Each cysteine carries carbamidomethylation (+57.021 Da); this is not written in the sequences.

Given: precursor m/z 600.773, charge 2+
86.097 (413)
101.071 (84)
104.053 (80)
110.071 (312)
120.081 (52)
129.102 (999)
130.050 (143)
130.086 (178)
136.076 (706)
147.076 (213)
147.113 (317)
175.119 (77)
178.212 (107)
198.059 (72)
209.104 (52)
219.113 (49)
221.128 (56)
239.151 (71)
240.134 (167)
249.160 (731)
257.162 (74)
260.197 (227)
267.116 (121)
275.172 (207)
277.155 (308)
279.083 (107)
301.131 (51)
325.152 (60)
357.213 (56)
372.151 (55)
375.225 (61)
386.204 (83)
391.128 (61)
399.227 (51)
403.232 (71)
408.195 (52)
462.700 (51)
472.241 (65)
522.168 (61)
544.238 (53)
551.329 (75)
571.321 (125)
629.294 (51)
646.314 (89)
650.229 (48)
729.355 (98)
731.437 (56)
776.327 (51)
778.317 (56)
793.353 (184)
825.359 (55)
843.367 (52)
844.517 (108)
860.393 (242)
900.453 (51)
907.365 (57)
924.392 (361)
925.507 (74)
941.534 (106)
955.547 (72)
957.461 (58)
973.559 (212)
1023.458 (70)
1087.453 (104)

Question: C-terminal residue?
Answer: Glutamine [Q].

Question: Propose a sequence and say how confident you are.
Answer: LYMM[Oxidation]NEQKQ [99%]

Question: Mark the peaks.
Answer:
- 249.160: a2
- 136.076: imm(Y)
- 86.097: imm(L/I)
- 924.392: y7
- 277.155: b2
- 860.393: y7-CH4SO
- 147.076: y1
- 275.172: y2
- 793.353: y6
- 130.050: y1-NH3
- 279.083: int MM[Oxidation]
- 1087.453: y8
- 729.355: y6-CH4SO
- 646.314: y5
- 101.071: imm(Q)
- 386.204: y3-NH3
- 104.053: imm(M)
- 257.162: y2-H2O
- 403.232: y3
- 1023.458: y8-CH4SO
- 391.128: int M[Oxidation]NE
- 522.168: int MM[Oxidation]NE
- 907.365: y7-NH3
- 372.151: int NEQ
- 408.195: b3
- 462.700: y7(2+)
- 629.294: y5-NH3
- 776.327: y6-NH3

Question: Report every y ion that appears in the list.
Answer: y1, y2, y3, y5, y6, y7 and y8.

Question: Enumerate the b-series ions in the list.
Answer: b2 and b3.

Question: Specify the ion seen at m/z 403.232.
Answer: The signal at m/z 403.232 corresponds to y3, namely the last 3 residues (QKQ), charge 1+.